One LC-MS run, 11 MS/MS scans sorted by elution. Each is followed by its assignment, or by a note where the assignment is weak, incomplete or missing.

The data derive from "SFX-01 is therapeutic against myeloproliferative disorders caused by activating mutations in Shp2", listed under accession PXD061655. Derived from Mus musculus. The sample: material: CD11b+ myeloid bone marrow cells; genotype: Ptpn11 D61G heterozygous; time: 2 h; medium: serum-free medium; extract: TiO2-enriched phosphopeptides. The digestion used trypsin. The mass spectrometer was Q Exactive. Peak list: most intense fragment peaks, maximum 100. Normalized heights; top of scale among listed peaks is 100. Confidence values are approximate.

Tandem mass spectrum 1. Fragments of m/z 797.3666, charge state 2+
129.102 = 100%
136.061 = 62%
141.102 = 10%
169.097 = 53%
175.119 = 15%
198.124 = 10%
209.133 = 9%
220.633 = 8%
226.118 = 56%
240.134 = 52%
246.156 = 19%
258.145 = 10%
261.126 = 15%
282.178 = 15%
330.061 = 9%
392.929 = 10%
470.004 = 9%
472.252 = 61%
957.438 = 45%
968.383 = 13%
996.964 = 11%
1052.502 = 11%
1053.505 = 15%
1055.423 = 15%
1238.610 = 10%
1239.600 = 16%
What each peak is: 175.119: y1, 240.134: b2-H2O, 246.156: y2, 258.145: b2, 472.252: y4, 957.438: y9-H3PO4, 968.383: y8, 1055.423: y9, 1238.610: y12-H3PO4
Proposed peptide: KEPAISSQNS(+79.97)PEAR
Certainty: highly likely, 85%
Competing matches: none

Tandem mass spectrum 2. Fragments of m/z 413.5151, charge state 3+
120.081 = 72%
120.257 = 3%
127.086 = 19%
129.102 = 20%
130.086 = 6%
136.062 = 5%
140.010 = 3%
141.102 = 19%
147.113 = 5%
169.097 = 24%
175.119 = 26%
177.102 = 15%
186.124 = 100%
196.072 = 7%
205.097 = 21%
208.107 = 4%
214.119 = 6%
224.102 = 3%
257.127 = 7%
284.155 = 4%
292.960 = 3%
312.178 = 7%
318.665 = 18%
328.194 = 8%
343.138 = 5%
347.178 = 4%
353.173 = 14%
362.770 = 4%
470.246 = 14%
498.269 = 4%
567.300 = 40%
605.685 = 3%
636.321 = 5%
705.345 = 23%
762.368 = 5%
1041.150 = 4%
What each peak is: 120.081: immonium F, 175.119: y1, 177.102: internal FG-CO, 186.124: a2, 205.097: internal FG, 214.119: b2, 284.155: y5++, 312.178: y2, 318.665: y6-H3PO4++, 470.246: y4, 567.300: y5, 636.321: y6-H3PO4
Proposed peptide: NVFGSS(+79.97)PGTHR
Certainty: highly likely, 95%
Competing matches: none

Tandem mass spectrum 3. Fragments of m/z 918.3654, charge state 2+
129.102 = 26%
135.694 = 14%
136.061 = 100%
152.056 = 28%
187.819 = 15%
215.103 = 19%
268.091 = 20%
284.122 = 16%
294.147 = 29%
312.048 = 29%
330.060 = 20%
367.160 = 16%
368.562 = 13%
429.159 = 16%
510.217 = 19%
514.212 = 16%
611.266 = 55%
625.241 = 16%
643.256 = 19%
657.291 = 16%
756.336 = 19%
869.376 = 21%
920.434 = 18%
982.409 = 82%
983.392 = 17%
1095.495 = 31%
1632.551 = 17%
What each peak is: 129.102: y1-H2O, 215.103: b2, 284.122: b3-H3PO4, 294.147: y2, 510.217: y4, 514.212: b5-H3PO4, 611.266: y5, 643.256: b6-H3PO4, 756.336: b7-H3PO4, 869.376: p-H3PO4++, 982.409: y8, 1095.495: y9
Proposed peptide: VDS(+79.97)TEEINEQTSEM(+15.99)K
Certainty: highly likely, 85%
Competing matches: VDST(+79.97)EEINEQTSEM(+15.99)K [less likely, 10%]

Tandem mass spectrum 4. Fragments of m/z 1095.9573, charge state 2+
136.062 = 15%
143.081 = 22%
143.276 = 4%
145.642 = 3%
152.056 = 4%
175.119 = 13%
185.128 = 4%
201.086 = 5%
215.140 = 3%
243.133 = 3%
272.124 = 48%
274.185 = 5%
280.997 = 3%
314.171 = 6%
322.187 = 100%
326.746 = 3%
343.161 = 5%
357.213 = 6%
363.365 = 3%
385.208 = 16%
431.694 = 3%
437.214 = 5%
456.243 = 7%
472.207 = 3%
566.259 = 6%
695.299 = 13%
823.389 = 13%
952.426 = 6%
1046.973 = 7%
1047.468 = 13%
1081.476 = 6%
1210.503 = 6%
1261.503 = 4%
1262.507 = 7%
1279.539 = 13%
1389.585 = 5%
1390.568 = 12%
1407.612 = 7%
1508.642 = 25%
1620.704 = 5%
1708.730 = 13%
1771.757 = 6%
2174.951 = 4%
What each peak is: 143.081: b2, 175.119: y1, 185.128: internal LA, 201.086: internal AE, 215.140: internal EL-CO, 243.133: internal EL, 272.124: b3, 314.171: internal AEL, 322.187: y2, 357.213: a4, 385.208: b4, 437.214: y3, 456.243: b5, 566.259: y4, 695.299: y5, 823.389: y6, 952.426: y7, 1046.973: p-H3PO4++, 1047.468: p-H3PO4++ M+1, 1081.476: y8, 1279.539: y10-H3PO4, 1407.612: y11-H3PO4, 1508.642: y12-H3PO4, 1708.730: y14-H3PO4, 1771.757: b16-H3PO4
Proposed peptide: AAELAETQS(+79.97)EEEKEEDFR
Certainty: almost certain, 98%
Competing matches: none

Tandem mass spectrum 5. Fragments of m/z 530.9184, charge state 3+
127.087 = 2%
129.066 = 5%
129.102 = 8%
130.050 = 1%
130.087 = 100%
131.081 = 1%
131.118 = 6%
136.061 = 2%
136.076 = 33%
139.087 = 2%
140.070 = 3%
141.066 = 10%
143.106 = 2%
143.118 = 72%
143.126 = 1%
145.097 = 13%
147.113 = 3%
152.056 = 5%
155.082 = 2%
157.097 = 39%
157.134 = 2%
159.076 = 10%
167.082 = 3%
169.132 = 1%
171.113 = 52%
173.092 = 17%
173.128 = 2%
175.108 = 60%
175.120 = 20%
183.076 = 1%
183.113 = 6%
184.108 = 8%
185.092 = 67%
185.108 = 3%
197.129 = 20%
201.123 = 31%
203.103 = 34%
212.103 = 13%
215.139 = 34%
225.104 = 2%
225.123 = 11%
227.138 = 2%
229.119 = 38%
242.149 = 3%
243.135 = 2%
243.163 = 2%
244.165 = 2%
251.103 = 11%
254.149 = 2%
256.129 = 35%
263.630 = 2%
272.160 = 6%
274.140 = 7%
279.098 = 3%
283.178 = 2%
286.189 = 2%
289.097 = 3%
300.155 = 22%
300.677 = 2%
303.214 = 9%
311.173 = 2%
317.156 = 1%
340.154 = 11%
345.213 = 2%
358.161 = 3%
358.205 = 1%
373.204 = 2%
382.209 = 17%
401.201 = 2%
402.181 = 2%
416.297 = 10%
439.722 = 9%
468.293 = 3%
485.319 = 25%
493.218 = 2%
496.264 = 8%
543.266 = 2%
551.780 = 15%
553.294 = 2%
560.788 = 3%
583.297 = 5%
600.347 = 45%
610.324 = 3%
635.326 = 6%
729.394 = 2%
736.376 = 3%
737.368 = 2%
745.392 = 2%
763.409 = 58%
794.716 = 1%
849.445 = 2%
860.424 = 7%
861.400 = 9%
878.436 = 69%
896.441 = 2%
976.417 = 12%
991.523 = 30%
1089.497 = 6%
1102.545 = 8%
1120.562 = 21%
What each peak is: 136.076: immonium Y, 143.118: internal AV-CO, 145.097: internal TA-CO, 155.082: internal TA-H2O, 171.113: internal AV, 173.092: internal TA, 175.108: a2, 175.120: y1, 185.092: b2-H2O, 201.123: internal VE-CO, 203.103: b2, 215.139: internal EI-CO, 225.123: internal EI-H2O, 229.119: internal VE, 243.135: internal EI, 243.163: y4-H3PO4++, 251.103: internal DY-CO, 254.149: internal TAV-H2O, 256.129: b3-H2O, 272.160: internal TAV, 274.140: b3, 279.098: internal DY, 286.189: y2-NH3, 300.155: internal AVE, 300.677: y5-H3PO4++, 303.214: y2, 340.154: internal EID-H2O, 345.213: a4, 358.161: internal EID, 373.204: b4, 382.209: y6-H3PO4++, 401.201: internal TAVE, 416.297: y3, 439.722: y7-H3PO4++, 485.319: y4-H3PO4, 496.264: y8-H3PO4++, 560.788: y9-H3PO4++, 583.297: y4, 600.347: y5-H3PO4, 610.324: y10-H3PO4++, 763.409: y6-H3PO4, 861.400: y6, 878.436: y7-H3PO4, 976.417: y7, 991.523: y8-H3PO4, 1089.497: y8, 1120.562: y9-H3PO4
Proposed peptide: TTAVEIDYDS(+79.97)LKR
Certainty: almost certain, 99%
Competing matches: none

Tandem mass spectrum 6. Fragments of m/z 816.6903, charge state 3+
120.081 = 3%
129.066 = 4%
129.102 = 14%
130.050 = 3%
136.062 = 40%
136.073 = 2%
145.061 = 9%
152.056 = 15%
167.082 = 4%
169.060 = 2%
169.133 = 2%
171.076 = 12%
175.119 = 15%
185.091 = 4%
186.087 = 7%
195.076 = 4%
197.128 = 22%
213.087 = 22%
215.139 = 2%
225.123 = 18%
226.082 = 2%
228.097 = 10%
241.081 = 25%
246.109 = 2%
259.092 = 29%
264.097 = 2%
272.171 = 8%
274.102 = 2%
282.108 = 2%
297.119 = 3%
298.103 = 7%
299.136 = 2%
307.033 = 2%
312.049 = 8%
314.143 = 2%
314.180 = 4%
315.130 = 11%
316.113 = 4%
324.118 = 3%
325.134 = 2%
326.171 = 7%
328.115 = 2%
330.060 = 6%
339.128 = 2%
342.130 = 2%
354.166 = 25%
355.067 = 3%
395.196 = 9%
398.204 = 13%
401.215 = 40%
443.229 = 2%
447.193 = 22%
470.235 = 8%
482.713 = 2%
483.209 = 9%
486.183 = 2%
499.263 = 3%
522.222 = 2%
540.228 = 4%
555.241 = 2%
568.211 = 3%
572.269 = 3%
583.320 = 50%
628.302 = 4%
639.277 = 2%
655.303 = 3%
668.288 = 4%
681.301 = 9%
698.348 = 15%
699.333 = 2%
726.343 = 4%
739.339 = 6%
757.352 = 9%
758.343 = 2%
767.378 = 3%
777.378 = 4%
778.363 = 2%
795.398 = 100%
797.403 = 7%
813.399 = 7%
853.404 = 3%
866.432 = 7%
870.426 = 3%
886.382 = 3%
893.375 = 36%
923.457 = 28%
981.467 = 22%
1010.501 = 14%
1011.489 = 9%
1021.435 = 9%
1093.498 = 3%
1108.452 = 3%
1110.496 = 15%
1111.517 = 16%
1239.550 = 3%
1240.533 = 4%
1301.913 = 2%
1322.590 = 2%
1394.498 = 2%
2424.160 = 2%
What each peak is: 129.066: internal GA, 145.061: internal SG, 175.119: y1, 185.091: internal PD-CO, 186.087: internal GQ, 197.128: a2, 213.087: internal PD, 225.123: b2, 228.097: internal TSG-H2O, 241.081: internal EE-H2O, 246.109: internal TSG, 259.092: internal EE, 297.119: internal EGQ-H2O, 298.103: internal EEG-H2O, 314.180: internal GQK, 315.130: internal EGQ, 316.113: internal EEG, 326.171: a3, 354.166: b3, 398.204: y7-H3PO4++, 401.215: y3, 447.193: y7++, 470.235: y4-H3PO4, 482.713: y8++, 483.209: b4, 522.222: b5-H2O, 540.228: b5, 568.211: y4, 583.320: y5-H3PO4, 668.288: b6, 681.301: y5, 698.348: y6-H3PO4, 778.363: b7-H2O, 795.398: y7-H3PO4, 853.404: b8, 866.432: y8-H3PO4, 893.375: y7, 923.457: y9-H3PO4, 981.467: b9, 1010.501: y10-H3PO4, 1021.435: y9, 1110.496: b10, 1239.550: b11, 1322.590: b12-H2O
Proposed peptide: (-17.03)-QLEEGQKGQEETSGAPDLS(+79.97)PER
Certainty: almost certain, 99%
Competing matches: none

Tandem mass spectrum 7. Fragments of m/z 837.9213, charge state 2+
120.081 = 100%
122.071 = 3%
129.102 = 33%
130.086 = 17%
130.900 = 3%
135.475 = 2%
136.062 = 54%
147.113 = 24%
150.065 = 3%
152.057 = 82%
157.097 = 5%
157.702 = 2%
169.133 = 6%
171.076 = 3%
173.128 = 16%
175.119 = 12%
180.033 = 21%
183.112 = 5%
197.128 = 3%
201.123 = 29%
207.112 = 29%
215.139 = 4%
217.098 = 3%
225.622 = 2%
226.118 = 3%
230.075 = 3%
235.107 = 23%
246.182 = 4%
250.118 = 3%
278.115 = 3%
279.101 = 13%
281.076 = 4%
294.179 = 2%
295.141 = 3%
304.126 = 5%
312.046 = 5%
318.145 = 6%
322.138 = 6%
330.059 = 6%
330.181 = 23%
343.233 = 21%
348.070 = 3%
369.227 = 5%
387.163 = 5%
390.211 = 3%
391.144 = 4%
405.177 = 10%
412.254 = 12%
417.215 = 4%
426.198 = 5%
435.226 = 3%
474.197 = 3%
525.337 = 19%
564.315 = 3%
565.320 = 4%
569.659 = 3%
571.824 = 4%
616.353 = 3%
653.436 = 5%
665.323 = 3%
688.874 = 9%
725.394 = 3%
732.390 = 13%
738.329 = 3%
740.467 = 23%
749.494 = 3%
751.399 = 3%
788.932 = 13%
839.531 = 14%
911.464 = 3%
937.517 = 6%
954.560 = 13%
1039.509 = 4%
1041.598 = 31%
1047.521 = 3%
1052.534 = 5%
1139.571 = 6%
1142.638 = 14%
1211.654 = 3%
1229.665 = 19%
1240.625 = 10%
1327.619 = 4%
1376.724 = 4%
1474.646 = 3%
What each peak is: 120.081: immonium F, 129.102: y1-H2O, 130.086: y1-NH3, 147.113: y1, 169.133: internal PV-CO, 173.128: a2, 183.112: b2-H2O, 197.128: internal PV, 201.123: b2, 207.112: internal SF-CO, 217.098: internal SF-H2O, 235.107: internal SF, 246.182: y2, 322.138: internal SFS, 330.181: b3-H2O, 343.233: y3, 391.144: internal STSD, 412.254: y4-H3PO4, 417.215: b4-H2O, 435.226: b4, 525.337: y5-H3PO4, 571.824: y11-H3PO4++, 653.436: y6-H3PO4, 688.874: y13-H3PO4++, 732.390: y14-H3PO4++, 738.329: b7, 740.467: y7-H3PO4, 788.932: p-H3PO4++, 839.531: y8-H3PO4, 937.517: y8, 954.560: y9-H3PO4, 1041.598: y10-H3PO4, 1052.534: b10, 1139.571: y10, 1142.638: y11-H3PO4, 1229.665: y12-H3PO4, 1240.625: y11, 1376.724: y13-H3PO4
Proposed peptide: ISFSTSDVSKLS(+79.97)PVK
Certainty: almost certain, 99%
Competing matches: none

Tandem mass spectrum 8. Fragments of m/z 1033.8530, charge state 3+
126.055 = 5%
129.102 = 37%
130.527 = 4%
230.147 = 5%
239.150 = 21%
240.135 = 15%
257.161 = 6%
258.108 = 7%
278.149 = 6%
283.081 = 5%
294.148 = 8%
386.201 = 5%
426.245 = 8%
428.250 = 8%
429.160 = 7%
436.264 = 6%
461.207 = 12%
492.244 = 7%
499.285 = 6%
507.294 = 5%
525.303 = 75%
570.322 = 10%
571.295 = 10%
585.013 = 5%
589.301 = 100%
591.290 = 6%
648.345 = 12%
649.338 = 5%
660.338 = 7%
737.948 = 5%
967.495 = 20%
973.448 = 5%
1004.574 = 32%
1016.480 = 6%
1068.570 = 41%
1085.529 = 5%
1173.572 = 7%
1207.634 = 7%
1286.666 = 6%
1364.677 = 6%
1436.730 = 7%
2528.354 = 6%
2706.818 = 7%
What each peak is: 129.102: y1-H2O, 230.147: y2-CH4SO, 239.150: b2-H2O, 240.135: b2-NH3, 257.161: b2, 258.108: internal QE, 294.148: y2, 386.201: b3, 428.250: y4-CH4SO, 492.244: y4, 499.285: b4, 525.303: y5-CH4SO, 570.322: b5, 571.295: y5-H2O, 589.301: y5, 660.338: y6, 967.495: b18-H3PO4++, 973.448: b9, 1004.574: y10-CH4SO, 1016.480: b18++, 1068.570: y10, 1173.572: b11, 1286.666: b12
Proposed peptide: KQELANSSDVTLPDRPLS(+79.97)PPLTAPPTM(+15.99)K
Certainty: highly likely, 90%
Competing matches: none

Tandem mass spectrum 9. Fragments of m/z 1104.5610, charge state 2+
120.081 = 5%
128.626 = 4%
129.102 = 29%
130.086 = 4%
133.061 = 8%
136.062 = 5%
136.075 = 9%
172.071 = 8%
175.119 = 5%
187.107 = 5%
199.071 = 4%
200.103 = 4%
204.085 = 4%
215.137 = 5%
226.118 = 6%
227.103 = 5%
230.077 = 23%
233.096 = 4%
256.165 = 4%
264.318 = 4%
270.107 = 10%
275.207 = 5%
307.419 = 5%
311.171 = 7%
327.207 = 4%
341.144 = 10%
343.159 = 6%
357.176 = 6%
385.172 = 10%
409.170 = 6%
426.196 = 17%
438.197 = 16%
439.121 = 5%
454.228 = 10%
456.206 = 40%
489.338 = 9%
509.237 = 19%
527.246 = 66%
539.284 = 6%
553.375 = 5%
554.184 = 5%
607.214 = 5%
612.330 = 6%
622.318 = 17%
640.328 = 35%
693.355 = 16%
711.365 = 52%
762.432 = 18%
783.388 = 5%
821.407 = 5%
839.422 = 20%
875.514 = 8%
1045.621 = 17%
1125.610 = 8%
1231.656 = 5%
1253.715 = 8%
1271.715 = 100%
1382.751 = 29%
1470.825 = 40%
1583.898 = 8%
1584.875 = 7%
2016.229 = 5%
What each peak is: 129.102: y1-H2O, 130.086: y1-NH3, 187.107: b2, 200.103: internal AQ, 215.137: internal TL, 226.118: internal QP, 227.103: internal PE, 256.165: internal AAL, 275.207: y2, 385.172: b4-H3PO4, 426.196: internal AQPE, 439.121: internal S(+79.97)EAA, 456.206: b5-H3PO4, 489.338: y4, 527.246: b6-H3PO4, 554.184: b5, 607.214: b6-H2O, 640.328: b7-H3PO4, 711.365: b8-H3PO4, 762.432: y7, 839.422: b9-H3PO4, 875.514: y8, 1045.621: y10, 1253.715: y12-H2O, 1271.715: y12, 1382.751: y13-NH3, 1583.898: y15
Proposed peptide: SVS(+79.97)EAALAQPEGLLGTDTLKK
Certainty: about even, 60%
Competing matches: S(+79.97)VSEAALAQPEGLLGTDTLKK [about even, 40%]

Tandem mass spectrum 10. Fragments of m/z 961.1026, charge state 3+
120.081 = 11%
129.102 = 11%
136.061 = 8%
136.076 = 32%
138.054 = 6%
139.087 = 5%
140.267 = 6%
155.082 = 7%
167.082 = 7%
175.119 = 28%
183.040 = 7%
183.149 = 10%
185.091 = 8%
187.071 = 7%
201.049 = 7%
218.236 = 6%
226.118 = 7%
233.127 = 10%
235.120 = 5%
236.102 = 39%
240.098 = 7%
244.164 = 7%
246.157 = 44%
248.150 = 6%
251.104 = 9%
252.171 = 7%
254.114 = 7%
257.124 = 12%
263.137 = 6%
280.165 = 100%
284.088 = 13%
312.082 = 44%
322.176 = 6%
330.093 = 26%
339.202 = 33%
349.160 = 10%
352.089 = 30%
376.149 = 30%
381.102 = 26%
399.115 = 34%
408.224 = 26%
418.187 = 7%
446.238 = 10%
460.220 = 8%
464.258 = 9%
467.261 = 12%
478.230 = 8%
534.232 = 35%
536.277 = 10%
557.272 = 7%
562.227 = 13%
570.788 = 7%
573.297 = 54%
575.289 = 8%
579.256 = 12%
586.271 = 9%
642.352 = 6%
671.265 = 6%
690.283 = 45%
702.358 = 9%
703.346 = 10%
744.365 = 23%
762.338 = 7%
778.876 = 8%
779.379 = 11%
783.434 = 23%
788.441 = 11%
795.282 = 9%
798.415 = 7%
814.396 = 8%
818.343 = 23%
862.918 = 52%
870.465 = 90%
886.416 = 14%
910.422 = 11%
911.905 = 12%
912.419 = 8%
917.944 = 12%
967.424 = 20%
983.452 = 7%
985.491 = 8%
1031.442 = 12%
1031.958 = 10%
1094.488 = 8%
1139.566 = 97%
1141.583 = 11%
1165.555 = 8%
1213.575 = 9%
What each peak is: 175.119: y1, 246.157: y2, 322.176: b3-NH3, 339.202: b3, 349.160: internal PNH, 352.089: internal PSS(+79.97), 408.224: b4-H2O, 467.261: internal PLQQ, 562.227: internal PSS(+79.97)PL, 573.297: y5, 690.283: b6, 744.365: y14++, 778.876: y15-H3PO4++, 779.379: y15-H3PO4++ M+1, 783.434: y7, 814.396: y16-H3PO4++, 862.918: y17-H3PO4++, 870.465: y8, 911.905: y17++, 967.424: y18-NH3++, 985.491: y9, 1031.442: y19-NH3++, 1139.566: y11
Proposed peptide: QIPSS(+79.97)PLQQPAS(+79.97)PNHPGDSPLPTEAR
Certainty: about even, 55%
Competing matches: QIPS(+79.97)SPLQQPAS(+79.97)PNHPGDSPLPTEAR [about even, 45%]

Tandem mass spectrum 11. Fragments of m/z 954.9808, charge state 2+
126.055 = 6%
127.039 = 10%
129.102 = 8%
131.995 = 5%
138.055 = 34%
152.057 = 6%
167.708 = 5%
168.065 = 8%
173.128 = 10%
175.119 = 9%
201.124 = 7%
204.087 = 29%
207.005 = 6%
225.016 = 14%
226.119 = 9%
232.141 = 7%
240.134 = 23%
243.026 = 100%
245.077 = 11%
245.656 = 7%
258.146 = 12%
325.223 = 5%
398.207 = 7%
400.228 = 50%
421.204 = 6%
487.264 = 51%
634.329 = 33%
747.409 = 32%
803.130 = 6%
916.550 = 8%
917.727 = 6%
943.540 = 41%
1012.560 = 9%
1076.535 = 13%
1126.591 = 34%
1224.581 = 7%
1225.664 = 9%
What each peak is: 173.128: internal LS-CO, 175.119: y1, 201.124: internal LS, 226.119: internal PAG, 232.141: y2, 240.134: b3-H2O, 258.146: b3, 400.228: y4, 487.264: y5, 634.329: y6, 747.409: y7, 943.540: y9, 1012.560: y10-H3PO4, 1126.591: y11-H3PO4, 1224.581: y11, 1225.664: y12-H3PO4
Proposed peptide: GLSLGSAVNS(+79.97)PVLFSPAGR
Certainty: almost certain, 99%
Competing matches: none